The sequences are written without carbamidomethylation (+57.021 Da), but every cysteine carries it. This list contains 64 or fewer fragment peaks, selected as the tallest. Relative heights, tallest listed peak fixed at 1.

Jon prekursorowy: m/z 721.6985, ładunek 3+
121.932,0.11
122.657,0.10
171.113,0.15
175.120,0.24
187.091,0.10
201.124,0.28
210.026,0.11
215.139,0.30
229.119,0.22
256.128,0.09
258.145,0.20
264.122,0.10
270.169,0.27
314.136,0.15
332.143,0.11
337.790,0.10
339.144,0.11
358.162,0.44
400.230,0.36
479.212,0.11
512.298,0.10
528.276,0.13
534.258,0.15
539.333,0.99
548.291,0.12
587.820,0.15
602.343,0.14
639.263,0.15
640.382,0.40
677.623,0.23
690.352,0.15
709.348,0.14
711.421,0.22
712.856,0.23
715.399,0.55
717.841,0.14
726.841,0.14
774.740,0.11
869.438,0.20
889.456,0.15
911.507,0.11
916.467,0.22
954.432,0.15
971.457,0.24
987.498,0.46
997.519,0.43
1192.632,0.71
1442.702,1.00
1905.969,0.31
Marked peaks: 175.120 y(1), 539.333 y(5), 270.169 y(5)++, 640.382 y(6), 711.421 y(7), 911.507 y(9), 548.291 y(11)++, 1192.632 y(12), 1905.969 y(18), 258.145 b(3), 534.258 b(5), 971.457 b(9), 726.841 b(14)++, 587.820 y(12)-H2O++, 954.432 b(9)-NH3, 717.841 b(14)-H2O++, 314.136 internal-PSE, 339.144 internal-SHN
Possible peptides:
1. SGLEFVSHNPPSEAATPPVAR: 90%
Modified residues: none
Elemental formula: C95H147N27O31
Calculated mass: 2162.0756 Da
Precursor mass error: -0.9 ppm
Intensity explained: 41%
Cleavages seen: 9 of 20
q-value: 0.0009
Protein: Ataxin-2 (ATXN2, Q99700)
Protein positions: 645-665
Organism: Homo sapiens
Measured neutral mass: 2162.074 Da
Residues the ladder does not order: S1-L3, E4-F5, V6-N9, P11-S12, E13-A14, P17-A20

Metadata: The biological source of the sample is Homo sapiens. Conditions of this sample: strain: HEK293T; material: cell lysate immunoprecipitate; genotype: overexpression of tagged ZMYND8, ubiquitin and SPOP. The proteins underwent trypsin digestion. Data were collected on LTQ Orbitrap Elite. The software merged each recognised isotope cluster into one peak at charge 1.